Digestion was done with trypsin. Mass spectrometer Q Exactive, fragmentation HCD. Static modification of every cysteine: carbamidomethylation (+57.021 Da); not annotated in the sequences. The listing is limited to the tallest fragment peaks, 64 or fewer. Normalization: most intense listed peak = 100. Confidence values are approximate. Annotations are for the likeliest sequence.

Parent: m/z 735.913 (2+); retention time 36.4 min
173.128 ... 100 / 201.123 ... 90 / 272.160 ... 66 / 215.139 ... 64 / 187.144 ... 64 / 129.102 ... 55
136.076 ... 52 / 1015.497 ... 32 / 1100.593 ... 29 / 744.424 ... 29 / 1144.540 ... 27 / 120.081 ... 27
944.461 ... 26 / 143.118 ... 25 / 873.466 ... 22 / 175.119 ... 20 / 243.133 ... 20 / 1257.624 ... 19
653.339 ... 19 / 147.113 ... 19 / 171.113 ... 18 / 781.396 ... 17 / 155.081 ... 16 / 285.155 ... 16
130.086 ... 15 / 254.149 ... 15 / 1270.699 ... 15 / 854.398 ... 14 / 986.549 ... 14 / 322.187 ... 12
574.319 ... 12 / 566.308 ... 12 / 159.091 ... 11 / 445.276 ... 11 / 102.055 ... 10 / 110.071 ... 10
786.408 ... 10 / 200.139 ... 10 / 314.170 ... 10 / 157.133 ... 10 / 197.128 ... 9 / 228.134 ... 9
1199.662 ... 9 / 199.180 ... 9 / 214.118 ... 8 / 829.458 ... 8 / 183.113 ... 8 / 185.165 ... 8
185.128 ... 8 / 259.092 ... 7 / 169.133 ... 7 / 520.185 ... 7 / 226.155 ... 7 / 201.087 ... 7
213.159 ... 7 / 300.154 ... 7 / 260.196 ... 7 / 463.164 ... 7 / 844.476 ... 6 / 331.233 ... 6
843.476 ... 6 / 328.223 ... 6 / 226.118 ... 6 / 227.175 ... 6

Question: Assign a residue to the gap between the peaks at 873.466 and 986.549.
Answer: Between the peaks lies a gap of 113.083, matching leucine or isoleucine (L/I), for which the residue mass is 113.084.

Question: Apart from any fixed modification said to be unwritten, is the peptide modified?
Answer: No, there is none to report.

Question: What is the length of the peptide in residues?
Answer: 14 residues long.

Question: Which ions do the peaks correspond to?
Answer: 147.113 = y1 +K; 260.196 = y2 +L; 331.233 = y3 +A; 445.276 = y4 +N; 574.319 = y5 +E; 744.424 = y7 +GI; 873.466 = y8 +E; 986.549 = y9 +L; 1100.593 = y10 +N; 1199.662 = y11 +V; 1270.699 = y12 +A; 201.123 = b2 +TV; 272.160 = b3 +A; 129.102 = y1-H2O; 130.086 = y1-NH3; 183.113 = b2-H2O; 254.149 = b3-H2O; 173.128 = a2; 285.155 = internal AVN; 300.154 = internal LEG; 102.055 = imm E

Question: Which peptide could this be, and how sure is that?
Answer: TVAVNLEGIENALK (0.99)